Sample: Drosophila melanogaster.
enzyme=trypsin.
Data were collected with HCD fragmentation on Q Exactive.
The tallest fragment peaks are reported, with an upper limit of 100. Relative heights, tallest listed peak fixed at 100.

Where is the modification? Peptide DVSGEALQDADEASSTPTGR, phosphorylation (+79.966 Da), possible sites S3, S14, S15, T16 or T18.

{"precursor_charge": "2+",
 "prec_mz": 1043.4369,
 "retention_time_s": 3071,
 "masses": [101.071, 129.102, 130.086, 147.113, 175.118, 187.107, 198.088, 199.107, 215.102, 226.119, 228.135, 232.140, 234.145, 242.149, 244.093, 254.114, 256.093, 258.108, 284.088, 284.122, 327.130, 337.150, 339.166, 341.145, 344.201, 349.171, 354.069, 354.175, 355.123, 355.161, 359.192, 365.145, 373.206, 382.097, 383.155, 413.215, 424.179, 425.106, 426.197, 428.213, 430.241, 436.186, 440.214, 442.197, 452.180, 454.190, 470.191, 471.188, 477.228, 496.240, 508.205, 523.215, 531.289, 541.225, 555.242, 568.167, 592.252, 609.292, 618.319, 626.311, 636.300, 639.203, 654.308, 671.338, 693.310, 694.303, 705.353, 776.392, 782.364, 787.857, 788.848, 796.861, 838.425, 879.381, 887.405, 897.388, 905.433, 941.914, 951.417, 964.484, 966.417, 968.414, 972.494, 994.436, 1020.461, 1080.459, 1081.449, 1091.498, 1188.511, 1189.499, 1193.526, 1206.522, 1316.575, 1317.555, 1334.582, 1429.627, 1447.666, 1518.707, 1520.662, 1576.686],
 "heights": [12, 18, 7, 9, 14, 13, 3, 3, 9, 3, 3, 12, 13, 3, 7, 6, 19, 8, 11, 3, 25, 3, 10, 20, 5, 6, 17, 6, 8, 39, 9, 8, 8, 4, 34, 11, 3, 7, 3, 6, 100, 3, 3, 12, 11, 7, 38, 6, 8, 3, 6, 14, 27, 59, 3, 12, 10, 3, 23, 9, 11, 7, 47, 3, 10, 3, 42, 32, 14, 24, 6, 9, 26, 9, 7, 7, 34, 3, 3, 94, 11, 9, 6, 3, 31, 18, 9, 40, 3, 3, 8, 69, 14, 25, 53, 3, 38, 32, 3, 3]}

y7 at 705.353, y12 at 1206.522 and y13 at 1334.582 can be explained by S3 but not by S14. With the modification on S3 there is a fit to y7 at 705.353, y12 at 1206.522 and y13 at 1334.582; with it on S15 there is not. The modification must be on S3, not on T16, to fit y7 at 705.353, y12 at 1206.522 and y13 at 1334.582. The site is S3, that is, DVS[Phospho]GEALQDADEASSTPTGR.

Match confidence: high
Annotation: 175.118 [y1] | 232.140 [y2] | 430.241 [y4] | 531.289 [y5] | 618.319 [y6] | 705.353 [y7] | 776.392 [y8] | 905.433 [y9] | 1020.461 [y10] | 1091.498 [y11] | 1206.522 [y12] | 1334.582 [y13] | 1447.666 [y14] | 1518.707 [y15] | 215.102 [b2] | 382.097 [b3] | 568.167 [b5] | 639.203 [b6] | 413.215 [y4-NH3] | 1188.511 [y12-H2O] | 1189.499 [y12-NH3] | 1316.575 [y13-H2O] | 1317.555 [y13-NH3] | 284.122 [b3-H3PO4] | 341.145 [b4-H3PO4] | 470.191 [b5-H3PO4] | 541.225 [b6-H3PO4] | 654.308 [b7-H3PO4] | 782.364 [b8-H3PO4] | 897.388 [b9-H3PO4] | 187.107 [a2] | 199.107 [internal-TP] | 242.149 [internal-LQ] | 244.093 [internal-QD] | 258.108 [internal-GEA] | 354.069 [internal-S[Phospho]GE] | 425.106 [internal-S[Phospho]GEA] | 428.213 [internal-ALQD] | 101.071 [Q immonium]